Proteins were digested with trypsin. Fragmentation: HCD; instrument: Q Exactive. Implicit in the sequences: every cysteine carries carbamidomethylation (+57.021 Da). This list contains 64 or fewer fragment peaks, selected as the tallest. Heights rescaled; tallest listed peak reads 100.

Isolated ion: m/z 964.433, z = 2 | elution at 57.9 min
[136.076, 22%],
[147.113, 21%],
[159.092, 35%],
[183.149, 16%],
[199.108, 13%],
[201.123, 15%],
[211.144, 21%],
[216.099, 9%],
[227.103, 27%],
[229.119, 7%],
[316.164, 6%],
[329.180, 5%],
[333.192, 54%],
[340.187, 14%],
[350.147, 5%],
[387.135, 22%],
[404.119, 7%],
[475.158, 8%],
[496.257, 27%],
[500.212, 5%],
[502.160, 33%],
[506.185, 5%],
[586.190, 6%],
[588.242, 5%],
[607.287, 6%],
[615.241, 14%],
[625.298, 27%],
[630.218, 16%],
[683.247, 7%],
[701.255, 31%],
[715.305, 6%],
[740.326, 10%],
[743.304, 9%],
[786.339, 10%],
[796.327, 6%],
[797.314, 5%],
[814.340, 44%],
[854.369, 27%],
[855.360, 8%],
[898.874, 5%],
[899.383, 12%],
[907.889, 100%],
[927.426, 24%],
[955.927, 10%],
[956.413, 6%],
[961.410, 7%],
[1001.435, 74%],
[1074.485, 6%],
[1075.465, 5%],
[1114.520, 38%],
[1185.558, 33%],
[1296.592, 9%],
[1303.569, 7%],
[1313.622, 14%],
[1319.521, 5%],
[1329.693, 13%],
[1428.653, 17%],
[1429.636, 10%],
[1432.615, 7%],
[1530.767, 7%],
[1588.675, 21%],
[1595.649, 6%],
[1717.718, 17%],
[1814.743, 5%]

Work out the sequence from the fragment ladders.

At charge 2+, a precursor m/z of 964.433 gives a neutral mass of 1926.851 Da.

Take water plus a proton (19.018) as the start and read the y series from the C-terminus:
y1 147.113: +128.095 = K
y2 333.192: +186.079 = W
y3 496.257: +163.065 = Y
y4 625.298: +129.041 = E
y5 740.326: +115.028 = D
y6 854.369: +114.043 = N
y7 1001.435: +147.066 = F
y8 1114.520: +113.085 = L/I
y9 1185.558: +71.038 = A
y10 1313.622: +128.064 = Q
y11 1428.653: +115.031 = D
y12 1588.675: +160.022 = C(+57.02)
y13 1717.718: +129.043 = E
Last y ion to whole peptide (MH+): 210.14 = a gap, perhaps L/I + P

b series, reading in from the N-terminus, initial value a proton (1.007):
b2 211.144: +210.137 = a gap, perhaps L/I + P
b3 340.187: +129.043 = E
b5 615.241: +275.054 = a gap, perhaps C(+57.02) + D
b6 743.304: +128.063 = Q
b7 814.340: +71.036 = A
b8 927.426: +113.086 = L/I
b9 1074.485: +147.059 = F
b11 1303.569: +229.084 = a gap, perhaps D + N
b12 1432.615: +129.046 = E
(MH+ - H2O) less the final b ion: 477.23 = residues left unassigned

From these steps alone: [210.137]ECDQALFNDEYWK. Leu and Ile weigh the same, so both are written L.

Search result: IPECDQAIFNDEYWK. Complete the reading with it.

The gap of 210.137 is IP, calculated 210.137.
Peptide mass: 1926.846 Da (calculated).

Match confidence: 99%
What each peak is: 136.076 imm. Y, 147.113 y1+, 159.092 imm. W, 183.149 a2+, 199.108 internal-PE-CO, 211.144 b2+, 227.103 internal-PE, 316.164 y2-NH3+, 333.192 y2+, 340.187 b3+, 387.135 internal-PEC, 475.158 internal-CDQA, 496.257 y3+, 502.160 internal-PECD, 506.185 internal-FNDE, 607.287 y4-H2O+, 615.241 b5+, 625.298 y4+, 630.218 internal-PECDQ, 701.255 internal-PECDQA, 715.305 a6+, 740.326 y5+, 743.304 b6+, 796.327 b7-H2O+, 797.314 b7-NH3+, 814.340 b7+, 854.369 y6+, 899.383 y14-NH3++, 907.889 y14++, 927.426 b8+, 1001.435 y7+, 1074.485 b9+, 1114.520 y8+, 1185.558 y9+, 1296.592 y10-NH3+, 1303.569 b11+, 1313.622 y10+, 1428.653 y11+, 1432.615 b12+, 1588.675 y12+, 1717.718 y13+